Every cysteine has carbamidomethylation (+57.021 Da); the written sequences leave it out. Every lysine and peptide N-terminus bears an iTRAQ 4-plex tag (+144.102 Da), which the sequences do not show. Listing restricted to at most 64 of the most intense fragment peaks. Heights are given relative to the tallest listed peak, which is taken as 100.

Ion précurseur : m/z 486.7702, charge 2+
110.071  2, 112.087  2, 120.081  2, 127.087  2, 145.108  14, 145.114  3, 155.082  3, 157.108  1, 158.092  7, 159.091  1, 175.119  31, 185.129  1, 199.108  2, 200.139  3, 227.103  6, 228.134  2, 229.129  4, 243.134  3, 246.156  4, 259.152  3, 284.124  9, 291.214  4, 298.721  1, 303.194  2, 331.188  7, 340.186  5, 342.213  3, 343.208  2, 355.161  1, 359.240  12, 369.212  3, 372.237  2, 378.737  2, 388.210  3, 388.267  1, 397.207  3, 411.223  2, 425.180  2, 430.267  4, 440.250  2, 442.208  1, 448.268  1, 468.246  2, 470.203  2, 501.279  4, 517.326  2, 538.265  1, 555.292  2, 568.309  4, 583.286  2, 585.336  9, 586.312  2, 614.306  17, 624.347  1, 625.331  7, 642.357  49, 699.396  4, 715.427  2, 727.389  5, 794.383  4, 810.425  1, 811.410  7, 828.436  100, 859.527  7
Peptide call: WGPELAR, 99%
Molecular formula: C42[13C]3H69N12[15N]O11
Calculated monoisotopic mass: 971.5311 Da
Error: -5.3 ppm
Intensity explained: 56%
Residues whose order the peaks leave open: P3-E4
Fragment annotation:
ion	m/z
y1	175.119
y2	246.156
y3	359.240
y5	585.336
y6	642.357
b1	331.188
b2	388.210
b4	614.306
b5	727.389
y1-H2O	157.108
y1-NH3	158.092
y2-NH3	229.129
y3-NH3	342.213
y5-NH3	568.309
y6-H2O	624.347
y6-NH3	625.331
a1	303.194
a4	586.312
a5	699.396
int. GP-CO	127.087
int. GP	155.082
int. LA	185.129
int. PE-CO	199.108
int. PE	227.103
int. EL	243.134
int. GPE	284.124
int. PEL	340.186
int. GPEL	397.207
int. PELA	411.223
R-NH3 immonium	112.087
W immonium	159.091
intact tag	145.108

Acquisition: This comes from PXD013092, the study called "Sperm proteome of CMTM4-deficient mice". The material is from Mus musculus. Conditions of this sample: material: sperm; itraq mix: Cmtm4 knockout and wild type. Cleaved with trypsin. Tandem mass spectra were obtained on Q Exactive.